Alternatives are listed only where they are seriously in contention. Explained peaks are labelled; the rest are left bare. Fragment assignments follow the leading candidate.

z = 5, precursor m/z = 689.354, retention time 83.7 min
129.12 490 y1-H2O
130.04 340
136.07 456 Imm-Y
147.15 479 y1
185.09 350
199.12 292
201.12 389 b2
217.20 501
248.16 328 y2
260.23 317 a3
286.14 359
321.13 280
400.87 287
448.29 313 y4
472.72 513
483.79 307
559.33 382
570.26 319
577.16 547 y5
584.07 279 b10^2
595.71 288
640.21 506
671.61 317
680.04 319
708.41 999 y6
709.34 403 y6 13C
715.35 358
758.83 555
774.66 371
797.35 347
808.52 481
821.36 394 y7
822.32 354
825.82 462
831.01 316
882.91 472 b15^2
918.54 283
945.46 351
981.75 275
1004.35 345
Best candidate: LSSNTLHYIHIEQLDKISESPSEIMESLTK
Estimated confidence: 90%
Molecular formula: C150H244N38O52S | Share of listed intensity explained: 37% | Bonds covered: 9 of 29 | Order taken from the database: L1-S2, S3-H10, I11-D15, K16-E23, S27-L28

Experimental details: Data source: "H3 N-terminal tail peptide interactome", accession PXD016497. Sample: Xenopus laevis. Sample details: material: egg extract; extract: biotinylated H3.3 N-terminal tail peptide pull-down, streptavidin beads. The protein sample was treated with trypsin for digestion. Instrument and fragmentation method: Orbitrap Fusion, HCD. The fragment scans are low resolution (about ±0.5 m/z).